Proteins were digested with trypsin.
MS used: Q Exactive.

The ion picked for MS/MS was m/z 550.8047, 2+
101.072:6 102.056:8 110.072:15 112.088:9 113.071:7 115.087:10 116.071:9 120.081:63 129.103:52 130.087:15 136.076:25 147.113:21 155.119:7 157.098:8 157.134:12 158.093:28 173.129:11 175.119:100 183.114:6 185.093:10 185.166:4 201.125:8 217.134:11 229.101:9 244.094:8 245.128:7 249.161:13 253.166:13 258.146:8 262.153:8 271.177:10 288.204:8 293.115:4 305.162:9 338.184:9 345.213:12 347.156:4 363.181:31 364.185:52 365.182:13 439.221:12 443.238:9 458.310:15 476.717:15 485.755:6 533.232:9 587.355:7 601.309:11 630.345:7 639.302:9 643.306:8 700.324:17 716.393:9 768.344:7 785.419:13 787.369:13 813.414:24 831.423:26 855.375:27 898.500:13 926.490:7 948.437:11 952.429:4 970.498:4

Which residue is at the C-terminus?
That is arginine (R).

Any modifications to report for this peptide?
No, none.

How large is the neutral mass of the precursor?
Taking the proton mass 1.00728 off the m/z and then multiplying by 2 gives 1099.595 Da.

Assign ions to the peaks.
102.056 = E immonium, 112.088 = R-NH3 immonium, 158.093 = y1-NH3+, 175.119 = y1+, 253.166 = b2-NH3+, 271.177 = y2-NH3+, 288.204 = y2+, 458.310 = y4+, 485.755 = y8-NH3++, 587.355 = y5+, 643.306 = b5+, 700.324 = b6+, 716.393 = y6+, 785.419 = a7+, 813.414 = b7+, 831.423 = y7+, 898.500 = a8+, 926.490 = b8+, 970.498 = y8-NH3+

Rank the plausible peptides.
LRDEEGLIR
P(correct): 99%

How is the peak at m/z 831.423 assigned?
The ion y7+ accounts for m/z 831.423: the last 7 residues (DEEGLIR), charge 1+.

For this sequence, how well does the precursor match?
The m/z calculates to 550.8066, so the error is -3.4 ppm.

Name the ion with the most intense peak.
The signal at m/z 175.119 is annotated y1+: the last residue (R), charge 1+.

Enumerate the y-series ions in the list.
y1, y2, y4, y5, y6 and y7.